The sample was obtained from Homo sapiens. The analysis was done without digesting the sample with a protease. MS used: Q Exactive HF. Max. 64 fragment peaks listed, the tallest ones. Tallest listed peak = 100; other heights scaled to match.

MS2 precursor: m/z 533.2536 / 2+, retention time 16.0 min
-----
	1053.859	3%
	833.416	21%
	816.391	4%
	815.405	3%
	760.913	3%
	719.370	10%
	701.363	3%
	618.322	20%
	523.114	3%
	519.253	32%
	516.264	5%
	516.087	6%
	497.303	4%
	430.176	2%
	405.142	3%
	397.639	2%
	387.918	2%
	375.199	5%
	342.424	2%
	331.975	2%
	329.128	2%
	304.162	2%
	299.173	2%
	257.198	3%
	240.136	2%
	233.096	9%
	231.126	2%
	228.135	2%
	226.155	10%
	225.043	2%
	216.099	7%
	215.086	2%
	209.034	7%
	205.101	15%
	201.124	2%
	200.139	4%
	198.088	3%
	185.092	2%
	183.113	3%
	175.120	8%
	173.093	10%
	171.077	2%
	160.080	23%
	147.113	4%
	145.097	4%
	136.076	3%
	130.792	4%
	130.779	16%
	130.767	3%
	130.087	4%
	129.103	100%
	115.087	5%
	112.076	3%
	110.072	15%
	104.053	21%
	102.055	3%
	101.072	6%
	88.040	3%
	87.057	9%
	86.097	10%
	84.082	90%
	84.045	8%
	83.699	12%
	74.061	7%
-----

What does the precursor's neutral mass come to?
The m/z less the proton mass (1.00728), all multiplied by 2, is 1064.493 Da.

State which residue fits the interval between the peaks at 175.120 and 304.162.
The match is glutamate (E): gap 129.042, residue mass 129.043.

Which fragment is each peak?
175.120 y1
304.162 y2
519.253 y4
618.322 y5
719.370 y6
833.416 y7
233.096 b2
701.363 y6-H2O
815.405 y7-H2O
816.391 y7-NH3
215.086 b2-H2O
329.128 b3-H2O
430.176 b4-H2O
205.101 a2
74.061 imm T
84.045 imm E-H2O
87.057 imm N
101.072 imm Q
102.055 imm E
104.053 imm M

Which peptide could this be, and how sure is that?
MTNTVSQER - almost certain